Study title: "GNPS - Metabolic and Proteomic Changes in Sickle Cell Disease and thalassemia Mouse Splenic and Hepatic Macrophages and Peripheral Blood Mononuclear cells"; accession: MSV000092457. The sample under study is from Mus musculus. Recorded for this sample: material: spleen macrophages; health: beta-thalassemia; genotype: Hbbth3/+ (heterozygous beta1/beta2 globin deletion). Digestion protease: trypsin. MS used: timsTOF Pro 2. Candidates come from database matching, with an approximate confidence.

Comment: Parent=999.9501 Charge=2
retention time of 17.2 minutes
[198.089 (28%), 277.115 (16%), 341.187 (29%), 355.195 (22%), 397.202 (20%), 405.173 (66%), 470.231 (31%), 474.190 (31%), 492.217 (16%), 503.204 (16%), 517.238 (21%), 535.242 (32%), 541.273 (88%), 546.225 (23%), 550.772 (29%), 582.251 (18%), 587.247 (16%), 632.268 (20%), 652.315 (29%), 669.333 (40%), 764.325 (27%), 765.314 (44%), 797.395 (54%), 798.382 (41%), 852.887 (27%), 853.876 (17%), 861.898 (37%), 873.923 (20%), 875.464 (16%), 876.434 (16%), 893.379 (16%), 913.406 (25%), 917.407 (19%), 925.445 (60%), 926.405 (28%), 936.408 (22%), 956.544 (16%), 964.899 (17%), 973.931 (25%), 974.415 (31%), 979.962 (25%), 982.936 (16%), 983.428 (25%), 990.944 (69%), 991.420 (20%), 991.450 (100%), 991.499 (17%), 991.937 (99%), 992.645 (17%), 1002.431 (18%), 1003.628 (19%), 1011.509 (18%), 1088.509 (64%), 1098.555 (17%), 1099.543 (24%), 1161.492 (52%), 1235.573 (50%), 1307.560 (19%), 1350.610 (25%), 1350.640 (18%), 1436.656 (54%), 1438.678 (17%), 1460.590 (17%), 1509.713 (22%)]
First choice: FEQSASNFYQQQAEGHK
Assignment confidence: very strong, 99%
Other candidates: nothing close
Mods: none
Molecular formula: C87H123N25O30
Monoisotopic mass: 1997.8868 Da
Neutral mass: 1997.886 Da
Matched peaks: 277.115 b2+, 341.187 y3+, 405.173 b3+, 470.231 y4+, 474.190 b4-H2O+, 492.217 b4+, 541.273 y5+, 546.225 b5-NH3+, 632.268 b6-H2O+, 652.315 y6-NH3+, 669.333 y6+, 764.325 b7+, 797.395 y7+, 852.887 y15-H2O++, 861.898 y15++, 893.379 b8-H2O+, 917.407 y16-H2O++, 925.445 y8+, 926.405 y16++, 990.944 parent-H2O++, 991.450 parent-NH3++, 1088.509 y9+, 1235.573 y10+, 1436.656 y12+